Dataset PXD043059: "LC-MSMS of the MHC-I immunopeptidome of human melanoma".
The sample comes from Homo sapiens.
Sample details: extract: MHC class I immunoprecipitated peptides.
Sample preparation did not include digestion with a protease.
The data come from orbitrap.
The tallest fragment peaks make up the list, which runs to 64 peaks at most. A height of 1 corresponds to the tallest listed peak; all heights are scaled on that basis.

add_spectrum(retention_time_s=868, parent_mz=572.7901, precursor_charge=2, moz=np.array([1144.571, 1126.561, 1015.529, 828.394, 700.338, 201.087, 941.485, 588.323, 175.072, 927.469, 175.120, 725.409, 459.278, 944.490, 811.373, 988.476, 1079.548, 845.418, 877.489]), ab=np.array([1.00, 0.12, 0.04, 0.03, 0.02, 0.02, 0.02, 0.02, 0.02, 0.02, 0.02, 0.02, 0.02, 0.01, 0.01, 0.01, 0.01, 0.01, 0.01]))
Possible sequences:
1. EAVQEERQR 0.90
Modified residues: none; Molecular formula: C45H77N17O18; Theoretical neutral mass: 1143.5632 Da; Observed mass: 1143.566 Da
Fragment assignments: prec 1144.571, y8 1015.529, y6-NH3 828.394, y5-NH3 700.338, b2 201.087, y4 588.323, y7-NH3 927.469, y1 175.120, y3 459.278, y7 944.490, y6 845.418